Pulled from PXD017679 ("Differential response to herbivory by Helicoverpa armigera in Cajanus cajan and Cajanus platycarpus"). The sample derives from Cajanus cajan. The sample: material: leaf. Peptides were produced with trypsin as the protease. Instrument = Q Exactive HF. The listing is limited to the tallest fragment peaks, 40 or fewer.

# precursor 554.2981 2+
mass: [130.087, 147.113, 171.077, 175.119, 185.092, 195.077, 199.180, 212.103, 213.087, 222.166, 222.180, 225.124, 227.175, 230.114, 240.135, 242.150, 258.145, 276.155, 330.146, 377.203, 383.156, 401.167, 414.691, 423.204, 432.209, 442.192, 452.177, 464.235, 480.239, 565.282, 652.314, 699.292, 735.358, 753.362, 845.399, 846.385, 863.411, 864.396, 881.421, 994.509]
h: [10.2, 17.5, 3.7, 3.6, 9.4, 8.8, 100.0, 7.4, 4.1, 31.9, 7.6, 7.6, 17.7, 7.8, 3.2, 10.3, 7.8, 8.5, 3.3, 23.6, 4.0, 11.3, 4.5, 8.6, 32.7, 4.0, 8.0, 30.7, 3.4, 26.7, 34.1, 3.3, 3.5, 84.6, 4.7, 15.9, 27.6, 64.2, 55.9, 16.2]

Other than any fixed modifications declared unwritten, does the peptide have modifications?
Negative.

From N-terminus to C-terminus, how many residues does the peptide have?
It contains 10 residues.

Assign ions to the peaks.
147.113 [y1]; 276.155 [y2]; 377.203 [y3]; 464.235 [y4]; 565.282 [y5]; 652.314 [y6]; 753.362 [y7]; 881.421 [y8]; 994.509 [y9]; 227.175 [b2]; 130.087 [y1-NH3]; 258.145 [y2-H2O]; 735.358 [y7-H2O]; 863.411 [y8-H2O]; 864.396 [y8-NH3]; 432.209 [y8-H2O++]; 199.180 [a2]; 212.103 [int. QT-H2O]; 230.114 [int. QT]; 242.150 [int. LQ]

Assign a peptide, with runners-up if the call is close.
LLQTSTSTEK 99%